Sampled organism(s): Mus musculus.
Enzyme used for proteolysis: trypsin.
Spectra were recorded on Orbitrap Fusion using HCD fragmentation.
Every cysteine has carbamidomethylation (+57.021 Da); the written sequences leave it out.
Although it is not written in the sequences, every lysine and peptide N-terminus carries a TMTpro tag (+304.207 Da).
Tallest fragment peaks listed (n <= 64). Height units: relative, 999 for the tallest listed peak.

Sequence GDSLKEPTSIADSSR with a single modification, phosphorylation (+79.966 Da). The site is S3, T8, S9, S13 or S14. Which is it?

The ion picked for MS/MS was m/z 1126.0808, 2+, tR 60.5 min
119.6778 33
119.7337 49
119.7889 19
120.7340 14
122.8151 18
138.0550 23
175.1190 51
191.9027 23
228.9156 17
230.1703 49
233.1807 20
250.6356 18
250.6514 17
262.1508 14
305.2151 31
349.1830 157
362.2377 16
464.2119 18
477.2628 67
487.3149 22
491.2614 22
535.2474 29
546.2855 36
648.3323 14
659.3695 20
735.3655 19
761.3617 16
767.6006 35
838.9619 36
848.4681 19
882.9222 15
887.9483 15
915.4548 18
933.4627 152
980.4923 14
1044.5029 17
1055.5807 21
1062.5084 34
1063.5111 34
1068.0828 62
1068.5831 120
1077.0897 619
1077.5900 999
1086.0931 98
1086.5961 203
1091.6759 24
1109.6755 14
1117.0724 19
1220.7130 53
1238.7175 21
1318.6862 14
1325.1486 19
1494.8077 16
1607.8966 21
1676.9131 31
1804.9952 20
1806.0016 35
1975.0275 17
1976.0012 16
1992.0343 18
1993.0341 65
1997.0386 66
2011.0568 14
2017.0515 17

What is seen for y9 at 933.4627, y10 at 1062.5084 and y12 at 1607.8966 fits S3 and does not fit T8. It is S3, and not S9, that fits y9 at 933.4627, y10 at 1062.5084 and y12 at 1607.8966. What is seen for y3 at 349.1830, y9 at 933.4627 and y10 at 1062.5084 fits S3 and does not fit S13. Localized to S3: GDS[+79.9663]LKEPTSIADSSR.

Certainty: firm, 99%
Peak assignments: 175.1190 y1, 262.1508 y2, 305.2151 cleaved tag, 349.1830 y3, 362.2377 b1, 464.2119 y4, 477.2628 b2, 535.2474 y5, 546.2855 b3-H3PO4, 648.3323 y6, 659.3695 b4-H3PO4, 735.3655 y7, 838.9619 y13-H3PO4++, 887.9483 y13++, 915.4548 y9-H2O, 933.4627 y9, 1044.5029 y10-H2O, 1062.5084 y10, 1063.5111 y10 iso1, 1077.0897 parent-H3PO4++, 1077.5900 parent-H3PO4++ iso1, 1091.6759 b5-H3PO4, 1117.0724 parent-H2O++, 1220.7130 b6-H3PO4, 1318.6862 b6, 1494.8077 y11, 1607.8966 y12, 1676.9131 y13-H3PO4, 1804.9952 b12-H3PO4, 1806.0016 b12-H3PO4 iso1